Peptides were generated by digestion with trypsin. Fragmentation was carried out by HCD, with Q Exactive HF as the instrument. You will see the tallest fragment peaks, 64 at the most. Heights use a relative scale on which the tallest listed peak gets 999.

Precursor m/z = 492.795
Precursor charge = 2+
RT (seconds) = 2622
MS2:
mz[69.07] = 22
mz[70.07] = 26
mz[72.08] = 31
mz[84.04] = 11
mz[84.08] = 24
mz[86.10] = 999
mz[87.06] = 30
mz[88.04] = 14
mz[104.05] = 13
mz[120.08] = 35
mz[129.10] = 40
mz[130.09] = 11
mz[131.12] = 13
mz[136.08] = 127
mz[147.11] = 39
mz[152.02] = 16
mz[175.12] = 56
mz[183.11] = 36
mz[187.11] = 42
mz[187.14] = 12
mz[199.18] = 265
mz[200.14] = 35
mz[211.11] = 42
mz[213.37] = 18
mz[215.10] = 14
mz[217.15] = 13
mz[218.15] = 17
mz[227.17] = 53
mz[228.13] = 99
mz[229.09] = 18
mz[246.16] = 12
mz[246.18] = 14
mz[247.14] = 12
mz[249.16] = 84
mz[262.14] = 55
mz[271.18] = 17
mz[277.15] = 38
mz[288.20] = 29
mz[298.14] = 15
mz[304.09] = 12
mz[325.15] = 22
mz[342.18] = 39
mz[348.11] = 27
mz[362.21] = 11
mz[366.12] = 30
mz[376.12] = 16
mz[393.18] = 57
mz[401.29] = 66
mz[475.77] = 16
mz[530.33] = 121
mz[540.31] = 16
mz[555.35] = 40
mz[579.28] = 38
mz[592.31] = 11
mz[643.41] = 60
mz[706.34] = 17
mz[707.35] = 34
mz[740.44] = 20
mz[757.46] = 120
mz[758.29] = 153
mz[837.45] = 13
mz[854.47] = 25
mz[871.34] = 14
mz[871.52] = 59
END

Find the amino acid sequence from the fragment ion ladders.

Precursor: m/z 492.795; charge: 2+; neutral mass: 983.575 Da.

y ladder, read from the C-terminal end, beginning with water plus a proton (19.018):
y1 175.12: +156.10 = R
y2 288.20: +113.08 = L/I
y3 401.29: +113.09 = L/I
y4 530.33: +129.04 = E
y5 643.41: +113.08 = L/I
y6 757.46: +114.05 = N
MH+ - last y ion: 227.12 = possibly A + R, or L/I + N, or Q + V

b ions: N-terminus first, starting mass one proton (1.007):
b2 228.13: +227.12 = possibly A + R, or L/I + N, or Q + V
b3 342.18: +114.05 = N

The steps fix (227.12 Da)NLELLR, where a mass stands for residues that they leave open. I and L are not distinguished.

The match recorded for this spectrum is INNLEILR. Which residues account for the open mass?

IN accounts for the 227.12 gap (calc. 227.127).
Peptide mass: 983.576 Da (calculated).

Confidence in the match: 99%
Assignments: imm. E-H2O at 84.04 | imm. L/I at 86.10 | imm. N at 87.06 | y1 at 175.12 | internal IL-CO at 199.18 | a2 at 200.14 | b2-NH3 at 211.11 | internal IL at 227.17 | b2 at 228.13 | internal NN at 229.09 | y2-NH3 at 271.18 | y2 at 288.20 | b3-NH3 at 325.15 | b3 at 342.18 | y3 at 401.29 | y4 at 530.33 | y5 at 643.41 | y6-NH3 at 740.44 | y6 at 757.46 | y7-NH3 at 854.47